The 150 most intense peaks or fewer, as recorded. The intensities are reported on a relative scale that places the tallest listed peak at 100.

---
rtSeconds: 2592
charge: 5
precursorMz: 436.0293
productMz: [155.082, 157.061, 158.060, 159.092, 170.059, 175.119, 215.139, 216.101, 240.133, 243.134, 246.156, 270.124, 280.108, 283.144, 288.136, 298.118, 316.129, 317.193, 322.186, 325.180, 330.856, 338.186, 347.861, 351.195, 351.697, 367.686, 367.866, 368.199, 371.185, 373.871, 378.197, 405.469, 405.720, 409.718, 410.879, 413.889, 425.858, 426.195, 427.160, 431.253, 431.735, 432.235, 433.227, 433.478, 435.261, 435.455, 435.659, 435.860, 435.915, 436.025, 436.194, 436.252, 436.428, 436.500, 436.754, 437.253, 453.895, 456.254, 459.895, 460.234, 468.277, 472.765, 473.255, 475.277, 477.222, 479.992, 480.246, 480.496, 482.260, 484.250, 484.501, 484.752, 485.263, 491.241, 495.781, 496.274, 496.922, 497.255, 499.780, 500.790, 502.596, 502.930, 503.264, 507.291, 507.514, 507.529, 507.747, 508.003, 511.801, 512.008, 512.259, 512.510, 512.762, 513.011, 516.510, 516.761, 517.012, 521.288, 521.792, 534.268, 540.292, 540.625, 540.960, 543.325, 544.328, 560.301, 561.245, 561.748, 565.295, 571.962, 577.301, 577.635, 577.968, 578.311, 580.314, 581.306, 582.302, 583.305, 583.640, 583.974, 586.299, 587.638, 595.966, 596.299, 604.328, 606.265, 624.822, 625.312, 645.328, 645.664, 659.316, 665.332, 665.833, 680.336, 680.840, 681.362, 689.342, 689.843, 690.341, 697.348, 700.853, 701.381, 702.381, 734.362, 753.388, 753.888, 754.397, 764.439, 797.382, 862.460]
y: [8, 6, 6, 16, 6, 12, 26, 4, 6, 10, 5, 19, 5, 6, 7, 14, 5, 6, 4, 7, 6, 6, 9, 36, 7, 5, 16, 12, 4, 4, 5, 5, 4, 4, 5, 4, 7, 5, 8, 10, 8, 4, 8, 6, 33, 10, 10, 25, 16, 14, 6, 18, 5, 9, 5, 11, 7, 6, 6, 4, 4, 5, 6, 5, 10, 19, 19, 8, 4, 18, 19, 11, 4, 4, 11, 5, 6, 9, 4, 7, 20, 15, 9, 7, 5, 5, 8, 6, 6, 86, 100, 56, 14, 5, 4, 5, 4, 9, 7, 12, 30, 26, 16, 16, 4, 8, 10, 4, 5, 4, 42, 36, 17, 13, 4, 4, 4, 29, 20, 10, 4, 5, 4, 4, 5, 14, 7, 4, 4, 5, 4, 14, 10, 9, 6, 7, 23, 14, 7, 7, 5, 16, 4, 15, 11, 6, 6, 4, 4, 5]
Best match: LEWELKEEEKKKEC[+57.0215]AAR 99%
PTMs: carbamidomethylation on C14; Formula: C94H154N26O31S; Monoisotopic mass: 2175.0994 Da; Share of listed intensity explained: 28%; Cleavages seen: 15 of 16; Protein match: Pre-mRNA-splicing factor SYF2 (SYF2, O95926); Protein positions: 75-91; Taxon: Homo sapiens; Order not fixed by the main ion series: L1-E2
Fragment assignments: 175.119 -> y(1)+; 246.156 -> y(2)+; 317.193 -> y(3)+; 477.222 -> y(4)+; 606.265 -> y(5)+; 734.362 -> y(6)+; 367.686 -> y(6)++; 862.460 -> y(7)+; 431.735 -> y(7)++; 495.781 -> y(8)++; 330.856 -> y(8)+++; 560.301 -> y(9)++; 373.871 -> y(9)+++; 624.822 -> y(10)++; 689.342 -> y(11)++; 459.895 -> y(11)+++; 753.388 -> y(12)++; 502.596 -> y(12)+++; 540.292 -> y(13)+++; 583.305 -> y(14)+++; 645.328 -> y(15)+++; 243.134 -> b(2)+; 680.336 -> y(11)-H2O++; 215.139 -> a(2)+; 436.025 -> parent^5; 159.092 -> imm W; 432.235 -> y(7)++ iso1; 460.234 -> y(11)+++ iso1; 502.930 -> y(12)+++ iso1; 503.264 -> y(12)+++ iso2; 540.625 -> y(13)+++ iso1; 540.960 -> y(13)+++ iso2; 583.640 -> y(14)+++ iso1; 583.974 -> y(14)+++ iso2; 645.664 -> y(15)+++ iso1; 680.840 -> y(11)-H2O++ iso1; 689.843 -> y(11)++ iso1; 690.341 -> y(11)++ iso2; 753.888 -> y(12)++ iso1; 754.397 -> y(12)++ iso2

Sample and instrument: Organism: Homo sapiens. The sample: strain: HEK293T; material: cells. The enzyme used for digestion was trypsin. Ion dissociation was performed by HCD.